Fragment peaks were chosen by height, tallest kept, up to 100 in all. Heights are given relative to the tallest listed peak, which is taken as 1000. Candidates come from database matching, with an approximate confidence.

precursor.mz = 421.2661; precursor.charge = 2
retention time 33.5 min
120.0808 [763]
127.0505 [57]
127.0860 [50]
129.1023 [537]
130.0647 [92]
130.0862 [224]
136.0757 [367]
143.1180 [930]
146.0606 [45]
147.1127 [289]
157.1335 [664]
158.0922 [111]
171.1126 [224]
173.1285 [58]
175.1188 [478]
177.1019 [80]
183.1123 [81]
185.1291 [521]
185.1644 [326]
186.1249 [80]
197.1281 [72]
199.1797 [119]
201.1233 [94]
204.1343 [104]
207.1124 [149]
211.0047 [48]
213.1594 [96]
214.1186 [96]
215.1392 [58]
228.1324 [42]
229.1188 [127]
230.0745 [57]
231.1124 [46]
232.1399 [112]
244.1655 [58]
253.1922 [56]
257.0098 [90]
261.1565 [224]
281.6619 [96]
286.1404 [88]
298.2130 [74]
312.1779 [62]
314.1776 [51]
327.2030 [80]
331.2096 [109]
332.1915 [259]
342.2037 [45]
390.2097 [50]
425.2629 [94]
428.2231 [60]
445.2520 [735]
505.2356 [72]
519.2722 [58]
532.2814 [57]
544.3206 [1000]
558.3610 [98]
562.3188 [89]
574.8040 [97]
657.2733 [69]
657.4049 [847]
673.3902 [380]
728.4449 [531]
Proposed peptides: {"LAIVNVGR": 0.99}
Modifications: none
Calculated mass: 840.5181 Da
Error: -0.6 ppm
Bonds covered: 7 of 7
Measured neutral mass: 840.518 Da
Residues the ladder does not order: none
Ion assignments: 157.1335: a2 | 158.0922: y1-NH3 | 175.1188: y1 | 185.1291: b2 | 185.1644: int. IV-CO | 186.1249: int. VN-CO | 213.1594: int. IV | 214.1186: int. VN | 232.1399: y2 | 298.2130: b3 | 327.2030: int. IVN | 331.2096: y3 | 428.2231: y4-NH3 | 445.2520: y4 | 544.3206: y5 | 657.4049: y6 | 728.4449: y7

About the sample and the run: The biological source of the sample is Arabidopsis thaliana. The digesting enzyme was trypsin. Run on Orbitrap Exploris 480, fragmented with HCD.